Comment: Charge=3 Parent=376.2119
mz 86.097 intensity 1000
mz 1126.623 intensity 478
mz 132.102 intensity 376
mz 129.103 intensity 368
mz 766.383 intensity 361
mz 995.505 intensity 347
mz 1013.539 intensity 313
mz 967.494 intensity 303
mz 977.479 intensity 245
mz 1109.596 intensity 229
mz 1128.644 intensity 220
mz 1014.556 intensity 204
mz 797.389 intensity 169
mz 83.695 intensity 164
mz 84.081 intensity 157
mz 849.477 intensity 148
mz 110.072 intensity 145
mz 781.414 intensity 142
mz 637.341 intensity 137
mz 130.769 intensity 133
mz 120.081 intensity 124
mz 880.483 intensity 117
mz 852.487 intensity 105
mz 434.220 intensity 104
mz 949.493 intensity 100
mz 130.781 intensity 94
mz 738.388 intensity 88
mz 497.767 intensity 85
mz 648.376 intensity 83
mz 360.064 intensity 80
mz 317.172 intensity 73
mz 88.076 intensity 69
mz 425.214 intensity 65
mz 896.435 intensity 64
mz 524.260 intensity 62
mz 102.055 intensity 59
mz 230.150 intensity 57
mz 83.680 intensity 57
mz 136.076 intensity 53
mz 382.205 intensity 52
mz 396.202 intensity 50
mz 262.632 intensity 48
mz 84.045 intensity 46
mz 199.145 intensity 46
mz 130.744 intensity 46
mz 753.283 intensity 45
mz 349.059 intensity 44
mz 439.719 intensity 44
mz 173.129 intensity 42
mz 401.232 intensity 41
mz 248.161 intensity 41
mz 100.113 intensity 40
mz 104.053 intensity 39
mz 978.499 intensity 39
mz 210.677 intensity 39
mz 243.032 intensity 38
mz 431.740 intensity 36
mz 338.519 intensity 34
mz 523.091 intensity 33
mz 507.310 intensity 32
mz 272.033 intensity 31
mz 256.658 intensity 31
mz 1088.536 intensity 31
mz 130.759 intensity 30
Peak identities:
m/z 84.045: imm(E-H2O)
m/z 84.081: imm(K-NH3)
m/z 86.097: imm(L/I)
m/z 102.055: imm(E)
m/z 110.072: imm(H)
m/z 132.102: y1
m/z 262.632: b4^2
m/z 425.214: b7-H2O^2
m/z 434.220: b7^2
m/z 524.260: b4
m/z 637.341: b5
m/z 738.388: a6
m/z 766.383: b6
m/z 978.499: b8-NH3
m/z 1126.623: precursor
Assignment: HRTELETKL
Confidence: secure
Modifications: none
Molecular formula: C48H83N15O16
Calculated mass: 1125.6142 Da
Precursor mass error: -0.3 ppm
Share of listed intensity explained: 39%
Backbone bonds with an ion: 5 of 8
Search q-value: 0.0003
Protein: Keratin, type II cytoskeletal 80 (KRT80, Q6KB66)
Protein positions: 198-206
Protein's organism: Homo sapiens
Measured neutral mass: 1125.614 Da
Order not shown by the fragments: H1-E4

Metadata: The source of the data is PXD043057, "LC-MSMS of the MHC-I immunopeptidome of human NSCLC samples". In terms of species, the sample is from Homo sapiens. Sample details: material: lung tumor tissue; clinical group: non-small cell lung carcinoma; extract: MHC class I immunoprecipitation (W6/32), eluted peptides. Proteolytic digestion was not part of the sample preparation. Instrument: orbitrap.